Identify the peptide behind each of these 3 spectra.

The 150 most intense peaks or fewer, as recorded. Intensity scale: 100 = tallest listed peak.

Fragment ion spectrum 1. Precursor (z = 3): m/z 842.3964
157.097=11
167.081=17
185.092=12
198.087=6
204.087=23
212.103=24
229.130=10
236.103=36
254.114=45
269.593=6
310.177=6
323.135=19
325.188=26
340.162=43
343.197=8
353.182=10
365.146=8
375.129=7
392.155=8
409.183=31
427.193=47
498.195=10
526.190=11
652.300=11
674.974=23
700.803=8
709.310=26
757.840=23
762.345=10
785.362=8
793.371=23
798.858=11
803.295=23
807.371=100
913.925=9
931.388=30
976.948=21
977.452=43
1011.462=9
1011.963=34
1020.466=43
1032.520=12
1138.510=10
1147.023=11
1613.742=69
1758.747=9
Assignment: TDDGHGGYKPFQNPVPNQSPSSVP
Confidence in the match: 0.90
Not ruled out: nothing close
Formula: C110H161N31O38
Bond coverage: 8 of 23
Marked peaks:
157.097  internal-SP-CO
167.081  internal-SP-H2O
185.092  internal-SP
212.103  internal-NP
340.162  internal-QNP
427.193  internal-PNQS
498.195  a5
526.190  b5
700.803  b13-NH3++
709.310  b13++
757.840  b14++
798.858  b15-NH3++
803.295  b8
807.371  b15++
931.388  b9
976.948  b18++
977.452  b18++ iso1
1011.462  b19-H2O++
1020.466  b19++
1147.023  b22-H2O++
1613.742  b15

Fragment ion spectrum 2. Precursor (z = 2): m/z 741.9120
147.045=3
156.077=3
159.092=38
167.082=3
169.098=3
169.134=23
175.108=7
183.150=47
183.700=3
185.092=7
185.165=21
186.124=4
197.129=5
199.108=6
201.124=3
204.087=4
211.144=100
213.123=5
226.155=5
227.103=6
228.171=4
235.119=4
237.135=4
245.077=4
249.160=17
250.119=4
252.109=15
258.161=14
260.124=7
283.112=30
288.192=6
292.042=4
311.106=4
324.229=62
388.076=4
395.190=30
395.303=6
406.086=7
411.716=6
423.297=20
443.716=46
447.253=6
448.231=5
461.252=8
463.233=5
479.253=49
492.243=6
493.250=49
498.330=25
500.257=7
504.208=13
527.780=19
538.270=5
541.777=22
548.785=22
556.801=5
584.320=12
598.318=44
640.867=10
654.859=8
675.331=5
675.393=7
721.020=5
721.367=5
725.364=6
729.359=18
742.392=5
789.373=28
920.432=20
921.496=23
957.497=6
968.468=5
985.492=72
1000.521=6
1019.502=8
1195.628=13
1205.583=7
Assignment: M(ox)YKVHNPVPLIVG
Confidence in the match: 0.99
Not ruled out: nothing close
Formula: C69H111N17O17S
Bond coverage: 9 of 12
Marked peaks:
175.108  y2
283.112  a2
288.192  y3
311.106  b2
324.229  internal-PLI
395.190  b6++
423.297  internal-VPLI
443.716  b7++
448.231  internal-VHNP
493.250  b8++
498.330  y5
538.270  b4
541.777  b9++
598.318  b10++
654.859  b11++
675.331  b5
789.373  b6
921.496  b8-CH4SO
957.497  a8
968.468  b8-NH3
985.492  b8
1195.628  b10

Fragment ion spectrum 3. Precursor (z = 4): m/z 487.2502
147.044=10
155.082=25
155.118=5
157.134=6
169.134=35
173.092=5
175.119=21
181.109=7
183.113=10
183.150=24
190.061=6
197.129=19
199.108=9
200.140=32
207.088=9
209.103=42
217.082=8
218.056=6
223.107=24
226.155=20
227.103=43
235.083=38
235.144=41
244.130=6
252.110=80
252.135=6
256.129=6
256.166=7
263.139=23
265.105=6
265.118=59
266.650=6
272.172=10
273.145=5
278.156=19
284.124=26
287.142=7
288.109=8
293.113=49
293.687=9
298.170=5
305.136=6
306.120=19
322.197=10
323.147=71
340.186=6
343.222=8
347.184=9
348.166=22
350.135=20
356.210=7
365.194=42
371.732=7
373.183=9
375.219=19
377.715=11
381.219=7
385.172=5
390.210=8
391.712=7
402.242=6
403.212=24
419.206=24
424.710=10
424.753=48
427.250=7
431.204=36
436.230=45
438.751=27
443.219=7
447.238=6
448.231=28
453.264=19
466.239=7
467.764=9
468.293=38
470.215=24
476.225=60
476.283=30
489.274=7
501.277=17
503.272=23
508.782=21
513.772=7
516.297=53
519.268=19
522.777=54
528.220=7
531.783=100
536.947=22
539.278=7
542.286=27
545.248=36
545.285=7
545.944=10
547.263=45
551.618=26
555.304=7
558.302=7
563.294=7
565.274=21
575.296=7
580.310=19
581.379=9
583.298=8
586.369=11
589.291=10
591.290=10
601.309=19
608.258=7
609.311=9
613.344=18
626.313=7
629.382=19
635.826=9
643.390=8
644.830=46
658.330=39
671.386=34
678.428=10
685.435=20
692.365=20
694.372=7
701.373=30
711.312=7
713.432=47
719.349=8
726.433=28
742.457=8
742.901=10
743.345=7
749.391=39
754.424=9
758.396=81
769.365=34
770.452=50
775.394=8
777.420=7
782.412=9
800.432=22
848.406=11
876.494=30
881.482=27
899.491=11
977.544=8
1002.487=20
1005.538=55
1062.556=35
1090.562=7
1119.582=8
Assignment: TDRKIVYEGPELNHAFG
Confidence in the match: 0.99
Not ruled out: nothing close
Formula: C87H132N24O27
Bond coverage: 13 of 16
Marked peaks:
217.082  b2
223.107  y2
284.124  internal-EGP
323.147  internal-NHA
340.186  internal-PEL
350.135  internal-YEG
365.194  internal-LNH
373.183  b3
431.204  y4
436.230  internal-LNHA
438.751  b7++
470.215  internal-NHAF
501.277  b4
503.272  b8++
522.777  b9-H2O++
528.220  y5-NH3
531.783  b9++
545.248  y5
551.618  b14+++
575.296  b15+++
580.310  b10++
591.290  internal-PELNH
635.826  b11-H2O++
644.830  b11++
658.330  y6
685.435  a6
692.365  b12-H2O++
701.373  b12++
713.432  b6
749.391  b13-H2O++
758.396  b13++
769.365  y7-H2O
876.494  b7
977.544  a8
1005.538  b8
1062.556  b9

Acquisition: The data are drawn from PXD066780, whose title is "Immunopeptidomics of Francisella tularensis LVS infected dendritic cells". There was no protease digestion in this experiment. The data come from Q Exactive.